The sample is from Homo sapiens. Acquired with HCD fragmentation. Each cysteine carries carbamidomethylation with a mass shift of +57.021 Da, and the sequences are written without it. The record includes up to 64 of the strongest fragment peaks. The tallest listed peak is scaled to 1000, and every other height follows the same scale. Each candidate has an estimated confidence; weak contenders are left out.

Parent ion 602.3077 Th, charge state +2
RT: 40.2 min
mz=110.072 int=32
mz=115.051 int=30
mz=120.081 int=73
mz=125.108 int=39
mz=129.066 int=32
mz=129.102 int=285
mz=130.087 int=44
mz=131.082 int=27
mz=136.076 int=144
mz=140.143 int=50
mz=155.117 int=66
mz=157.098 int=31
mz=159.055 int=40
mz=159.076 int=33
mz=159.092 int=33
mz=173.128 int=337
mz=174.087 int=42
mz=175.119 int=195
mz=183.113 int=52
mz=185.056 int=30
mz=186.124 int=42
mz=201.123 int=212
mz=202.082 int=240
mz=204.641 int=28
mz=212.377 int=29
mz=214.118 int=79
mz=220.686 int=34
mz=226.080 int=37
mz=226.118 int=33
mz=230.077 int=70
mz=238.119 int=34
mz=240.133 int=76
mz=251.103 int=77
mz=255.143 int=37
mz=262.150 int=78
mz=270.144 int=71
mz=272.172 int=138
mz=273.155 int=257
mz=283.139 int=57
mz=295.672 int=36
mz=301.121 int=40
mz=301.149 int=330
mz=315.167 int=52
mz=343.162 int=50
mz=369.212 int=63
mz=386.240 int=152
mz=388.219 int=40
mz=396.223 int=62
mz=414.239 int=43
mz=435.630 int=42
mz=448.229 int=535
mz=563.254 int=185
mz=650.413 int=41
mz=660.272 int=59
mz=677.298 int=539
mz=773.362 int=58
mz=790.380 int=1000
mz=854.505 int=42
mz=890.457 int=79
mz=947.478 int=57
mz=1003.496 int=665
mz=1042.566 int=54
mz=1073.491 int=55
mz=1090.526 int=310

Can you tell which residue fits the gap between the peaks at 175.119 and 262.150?
The gap is 87.031, which matches serine (S), residue mass 87.032.

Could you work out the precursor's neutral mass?
1202.601 Da = 2 × (m/z − 1.00728).

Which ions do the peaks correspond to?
{"115.051": "int(GG)", "129.102": "int(GV-CO)", "157.098": "int(GV)", "159.092": "immonium W", "173.128": "a2", "175.119": "y1", "183.113": "b2-H2O", "201.123": "b2", "202.082": "int(SGG)", "214.118": "int(GGV)", "230.077": "int(ND)", "240.133": "b3-H2O", "262.150": "y2", "301.149": "int(SGGV)", "315.167": "b4", "343.162": "int(LND)", "396.223": "b5-H2O", "448.229": "y3", "563.254": "y4", "660.272": "y5-NH3", "677.298": "y5", "773.362": "y6-NH3", "790.380": "y6", "1003.496": "y9", "1073.491": "y10-NH3", "1090.526": "y10"}

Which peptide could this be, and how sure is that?
LSGGVLNDWSR 0.99

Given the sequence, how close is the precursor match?
theoretical_mz=602.3095; error=-2.9 ppm.

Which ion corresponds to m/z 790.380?
m/z 790.380 is labelled y6, which refers to the last 6 residues (LNDWSR), charge 1+.